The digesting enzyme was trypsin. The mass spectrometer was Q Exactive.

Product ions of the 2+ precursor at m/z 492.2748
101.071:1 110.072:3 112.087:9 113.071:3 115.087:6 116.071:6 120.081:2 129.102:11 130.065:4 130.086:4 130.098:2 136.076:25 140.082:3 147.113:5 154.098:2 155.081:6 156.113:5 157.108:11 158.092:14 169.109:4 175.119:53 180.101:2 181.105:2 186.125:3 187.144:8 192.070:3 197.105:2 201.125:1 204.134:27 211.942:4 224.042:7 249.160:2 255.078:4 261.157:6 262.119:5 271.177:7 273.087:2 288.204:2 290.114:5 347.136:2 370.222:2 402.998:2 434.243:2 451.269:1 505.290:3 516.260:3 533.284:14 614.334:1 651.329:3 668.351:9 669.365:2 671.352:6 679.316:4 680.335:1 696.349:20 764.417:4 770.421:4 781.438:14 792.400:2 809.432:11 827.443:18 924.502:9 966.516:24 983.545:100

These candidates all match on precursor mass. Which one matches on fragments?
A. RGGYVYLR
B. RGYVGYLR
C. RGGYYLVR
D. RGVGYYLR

D. For the b and y ions, the match counts are 8 for A, 8 for B, 4 for C and 11 for D.

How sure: near certain, 99%
Interpreted peaks: 112.087 imm R-NH3 | 136.076 imm Y | 157.108 y1-H2O | 158.092 y1-NH3 | 175.119 y1 | 197.105 b2-NH3 | 271.177 y2-NH3 | 288.204 y2 | 370.222 b4 | 434.243 y3-NH3 | 451.269 y3 | 505.290 a5 | 516.260 b5-NH3 | 533.284 b5 | 614.334 y4 | 668.351 a6 | 671.352 y5 | 679.316 b6-NH3 | 696.349 b6 | 770.421 y6 | 781.438 a7 | 792.400 b7-NH3 | 809.432 b7 | 827.443 y7 | 983.545 precursor